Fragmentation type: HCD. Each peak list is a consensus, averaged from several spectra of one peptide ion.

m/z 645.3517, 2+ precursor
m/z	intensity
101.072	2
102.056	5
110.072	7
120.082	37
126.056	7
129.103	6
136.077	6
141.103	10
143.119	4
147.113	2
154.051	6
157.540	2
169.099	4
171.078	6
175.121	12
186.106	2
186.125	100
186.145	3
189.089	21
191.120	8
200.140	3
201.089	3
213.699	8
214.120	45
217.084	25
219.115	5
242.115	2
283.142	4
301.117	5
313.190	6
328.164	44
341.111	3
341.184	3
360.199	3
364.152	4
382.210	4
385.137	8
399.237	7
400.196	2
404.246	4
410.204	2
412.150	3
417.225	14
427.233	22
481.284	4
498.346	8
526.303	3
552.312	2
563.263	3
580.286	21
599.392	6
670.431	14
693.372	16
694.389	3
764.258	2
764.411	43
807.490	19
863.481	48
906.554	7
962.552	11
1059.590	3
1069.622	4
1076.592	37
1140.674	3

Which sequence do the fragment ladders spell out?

The precursor appears at m/z 645.3517 with charge 2+; its neutral mass is 1288.689 Da.

y series | from C-terminus | start H2O + H+ (19.018):
y1 175.121: +156.103 = R
y3 360.199: +185.078 = a gap that could be A + N, or G + Q
y4 417.225: +57.026 = G
y5 580.286: +163.061 = Y
y6 693.372: +113.086 = L/I
y7 764.411: +71.039 = A
y8 863.481: +99.070 = V
y9 962.552: +99.071 = V
y10 1076.592: +114.040 = N
Final y -> MH+: 213.10 = a gap that could be G + R, or N + V

b series from the N-terminal end, starting value H+ (1.007):
b2 214.120: +213.113 = a gap that could be G + R, or N + V
b3 328.164: +114.044 = N
b4 427.233: +99.069 = V
b5 526.303: +99.070 = V

Together the steps give [213.113 Da]NVVALYG[185.078 Da]R, with each open stretch written as its mass. Leu and Ile weigh the same, so both are written L.

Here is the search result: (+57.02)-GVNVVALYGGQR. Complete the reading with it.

Gap 213.113 -> (+57.02)-GV (213.111)
Gap 185.078 -> GQ (185.080)
The whole peptide comes to 1288.689 Da, against 1288.689 measured.

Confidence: confident
Peak labels: 186.125 is a2+; 863.481 is y8+; 214.120 is b2+; 328.164 is b3+; 764.411 is y7+; 1076.592 is y10+; 427.233 is b4+; 580.286 is y5+; 693.372 is y6+; 417.225 is y4+; 175.121 is y1+; 962.552 is y9+; 399.237 is a4+; 136.077 is Imm-Y; 313.190 is int VNV; 563.263 is y5-NH3+; 360.199 is y3+; 526.303 is b5+; 400.196 is y4-NH3+; 101.072 is Imm-Q; 410.204 is b4-NH3+